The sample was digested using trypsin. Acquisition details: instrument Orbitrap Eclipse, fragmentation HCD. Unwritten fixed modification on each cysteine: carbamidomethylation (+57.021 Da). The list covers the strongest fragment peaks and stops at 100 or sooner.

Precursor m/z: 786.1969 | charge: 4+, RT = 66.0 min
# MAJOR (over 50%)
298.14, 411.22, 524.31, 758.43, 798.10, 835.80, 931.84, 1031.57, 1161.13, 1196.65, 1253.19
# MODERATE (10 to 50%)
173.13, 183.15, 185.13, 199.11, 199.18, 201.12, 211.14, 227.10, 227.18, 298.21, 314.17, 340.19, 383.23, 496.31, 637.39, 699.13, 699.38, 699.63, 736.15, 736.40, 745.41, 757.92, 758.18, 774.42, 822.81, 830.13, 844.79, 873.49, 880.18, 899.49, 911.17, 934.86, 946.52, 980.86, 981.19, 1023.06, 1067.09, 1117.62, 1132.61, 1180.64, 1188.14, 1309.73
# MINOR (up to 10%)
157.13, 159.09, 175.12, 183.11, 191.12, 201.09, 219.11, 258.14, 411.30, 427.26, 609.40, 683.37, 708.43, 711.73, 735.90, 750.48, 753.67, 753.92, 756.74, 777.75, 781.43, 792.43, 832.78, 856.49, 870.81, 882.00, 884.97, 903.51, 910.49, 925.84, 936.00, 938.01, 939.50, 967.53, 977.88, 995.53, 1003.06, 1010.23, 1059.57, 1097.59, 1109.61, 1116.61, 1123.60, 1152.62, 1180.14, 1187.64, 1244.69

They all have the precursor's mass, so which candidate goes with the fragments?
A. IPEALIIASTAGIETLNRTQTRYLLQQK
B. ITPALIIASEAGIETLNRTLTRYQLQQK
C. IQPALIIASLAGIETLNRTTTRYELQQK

Pick A, IPEALIIASTAGIETLNRTQTRYLLQQK. Matched b and y ions per candidate: 25 for A, 10 for B and 2 for C.

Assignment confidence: 0.99
Ion assignments:
| m/z | ion |
|---|---|
| 157.13 | AL-CO internal |
| 183.15 | a2 |
| 185.13 | AL internal |
| 199.11 | PE-CO internal |
| 199.18 | LI-CO internal |
| 201.09 | EA internal |
| 211.14 | b2 |
| 227.10 | PE internal |
| 227.18 | LI internal |
| 258.14 | y2-NH3 |
| 298.14 | PEA internal |
| 298.21 | ALI internal |
| 314.17 | EAL internal |
| 340.19 | b3 |
| 383.23 | a4 |
| 411.22 | b4 |
| 411.30 | ALII internal |
| 427.26 | EALI internal |
| 496.31 | a5 |
| 524.31 | b5 |
| 609.40 | a6 |
| 637.39 | b6 |
| 711.73 | y18(3+) |
| 745.41 | y19(3+) |
| 750.48 | b7 |
| 757.92 | y27(4+) |
| 758.18 | y27(4+) isotope |
| 758.43 | y27(4+) 2nd isotope |
| 774.42 | y20(3+) |
| 798.10 | y21(3+) |
| 835.80 | y22(3+) |
| 873.49 | y23(3+) |
| 882.00 | y14(2+) |
| 934.86 | y25(3+) |
| 938.01 | y15-NH3(2+) |
| 946.52 | y15(2+) |
| 977.88 | y26(3+) |
| 1003.06 | y16(2+) |
| 1010.23 | y27(3+) |
| 1023.06 | y17-NH3(2+) |
| 1031.57 | y17(2+) |
| 1067.09 | y18(2+) |
| 1117.62 | y19(2+) |
| 1152.62 | y20-NH3(2+) |
| 1161.13 | y20(2+) |
| 1187.64 | y21-H2O(2+) |
| 1188.14 | y21-NH3(2+) |
| 1196.65 | y21(2+) |
| 1244.69 | y22-NH3(2+) |
| 1253.19 | y22(2+) |
| 1309.73 | y23(2+) |